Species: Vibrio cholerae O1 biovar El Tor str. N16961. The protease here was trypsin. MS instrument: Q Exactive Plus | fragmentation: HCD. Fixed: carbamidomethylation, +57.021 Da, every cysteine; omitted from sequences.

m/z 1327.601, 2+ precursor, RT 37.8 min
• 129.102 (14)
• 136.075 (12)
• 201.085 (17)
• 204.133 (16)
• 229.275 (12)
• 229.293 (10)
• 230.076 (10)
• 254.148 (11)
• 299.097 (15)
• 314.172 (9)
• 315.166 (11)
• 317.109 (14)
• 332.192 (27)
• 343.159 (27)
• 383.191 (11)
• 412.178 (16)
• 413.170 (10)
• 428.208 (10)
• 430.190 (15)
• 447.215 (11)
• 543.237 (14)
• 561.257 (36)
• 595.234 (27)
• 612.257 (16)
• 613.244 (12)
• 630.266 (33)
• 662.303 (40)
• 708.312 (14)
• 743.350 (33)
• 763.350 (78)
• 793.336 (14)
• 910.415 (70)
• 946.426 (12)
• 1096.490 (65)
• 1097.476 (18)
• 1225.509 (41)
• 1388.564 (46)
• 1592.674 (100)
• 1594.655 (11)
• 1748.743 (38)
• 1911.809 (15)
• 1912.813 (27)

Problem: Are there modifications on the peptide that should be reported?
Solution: None to report.

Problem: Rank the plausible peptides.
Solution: AEINDSLYGVGFYEGEFTTNDQGK
Chance of being right: 0.99

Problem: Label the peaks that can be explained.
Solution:
- 204.133: y2+
- 332.192: y3+
- 447.215: y4+
- 561.257: y5+
- 662.303: y6+
- 763.350: y7+
- 910.415: y8+
- 1096.490: y10+
- 1225.509: y11+
- 1388.564: y12+
- 1592.674: y14+
- 1748.743: y16+
- 1911.809: y17+
- 201.085: b2+
- 314.172: b3+
- 428.208: b4+
- 543.237: b5+
- 630.266: b6+
- 743.350: b7+
- 129.102: y1-H2O+
- 315.166: y3-NH3+
- 430.190: y4-NH3+
- 612.257: b6-H2O+
- 613.244: b6-NH3+
- 230.076: internal-ND
- 299.097: internal-NDS-H2O
- 317.109: internal-NDS
- 343.159: internal-IND
- 136.075: imm Y
- 1912.813: y17+ isotope

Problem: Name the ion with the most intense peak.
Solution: You are looking at y14+ at m/z 1592.674, which corresponds to the last 14 residues (GFYEGEFTTNDQGK), charge 1+.

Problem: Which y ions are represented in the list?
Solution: y2, y3, y4, y5, y6, y7, y8, y10, y11, y12, y14, y16 and y17.

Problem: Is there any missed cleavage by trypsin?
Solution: Missed sites: 0.

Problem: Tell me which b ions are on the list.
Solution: b2, b3, b4, b5, b6 and b7.